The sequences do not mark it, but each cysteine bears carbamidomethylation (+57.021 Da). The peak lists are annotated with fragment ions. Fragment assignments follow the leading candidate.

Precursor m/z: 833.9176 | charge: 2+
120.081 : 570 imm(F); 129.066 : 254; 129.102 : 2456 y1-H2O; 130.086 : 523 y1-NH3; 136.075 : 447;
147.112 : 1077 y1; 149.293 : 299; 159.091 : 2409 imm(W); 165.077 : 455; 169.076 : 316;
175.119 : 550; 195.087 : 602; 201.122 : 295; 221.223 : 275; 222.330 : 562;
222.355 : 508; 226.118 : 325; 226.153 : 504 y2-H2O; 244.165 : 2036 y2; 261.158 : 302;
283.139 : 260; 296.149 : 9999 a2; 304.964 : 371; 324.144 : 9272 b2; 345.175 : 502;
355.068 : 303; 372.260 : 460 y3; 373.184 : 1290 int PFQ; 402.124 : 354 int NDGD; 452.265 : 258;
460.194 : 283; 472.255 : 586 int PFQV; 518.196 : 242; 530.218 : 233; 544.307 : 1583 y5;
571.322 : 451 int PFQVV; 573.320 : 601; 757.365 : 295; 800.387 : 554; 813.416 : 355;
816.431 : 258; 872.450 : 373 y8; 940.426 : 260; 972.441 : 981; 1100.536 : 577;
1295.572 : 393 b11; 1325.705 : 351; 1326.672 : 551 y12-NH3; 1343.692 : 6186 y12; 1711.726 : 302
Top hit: HWPFQVVNDGDKPK 90%
Theoretical neutral mass: 1665.8263 Da | Precursor mass error: -3.4 ppm | Precursor neutral mass: 1665.821 Da | Residues whose order the peaks leave open: H1-W2, P3-V6, V7-D9, G10-D11

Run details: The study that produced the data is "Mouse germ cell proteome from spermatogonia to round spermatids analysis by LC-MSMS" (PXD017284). The sample material stems from Mus musculus. Digest: trypsin. Data were collected with HCD fragmentation on Q Exactive HF.